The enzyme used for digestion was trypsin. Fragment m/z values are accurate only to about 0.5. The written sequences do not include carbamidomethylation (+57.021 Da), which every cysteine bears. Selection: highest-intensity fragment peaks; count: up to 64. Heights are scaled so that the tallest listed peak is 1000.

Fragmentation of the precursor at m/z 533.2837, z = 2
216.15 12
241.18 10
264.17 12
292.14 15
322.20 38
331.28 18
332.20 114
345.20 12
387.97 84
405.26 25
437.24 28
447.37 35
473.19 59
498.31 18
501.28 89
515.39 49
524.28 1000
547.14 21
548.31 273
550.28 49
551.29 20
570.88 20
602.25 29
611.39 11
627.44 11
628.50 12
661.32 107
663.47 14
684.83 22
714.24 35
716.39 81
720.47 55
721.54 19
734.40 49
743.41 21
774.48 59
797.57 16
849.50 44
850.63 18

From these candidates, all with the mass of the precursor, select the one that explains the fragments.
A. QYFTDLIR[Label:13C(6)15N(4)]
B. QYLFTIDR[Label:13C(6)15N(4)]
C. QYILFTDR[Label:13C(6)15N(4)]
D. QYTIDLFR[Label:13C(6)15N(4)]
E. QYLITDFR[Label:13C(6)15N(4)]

QYLITDFR[Label:13C(6)15N(4)], choice E.

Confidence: almost certain
Labelled peaks:
332.20 y2
447.37 y3
548.31 y4
661.32 y5
774.48 y6
387.97 y6^2
405.26 b3
734.40 b6
322.20 y5-H2O^2
501.28 b4-NH3
716.39 b6-H2O
524.28 prec-H2O^2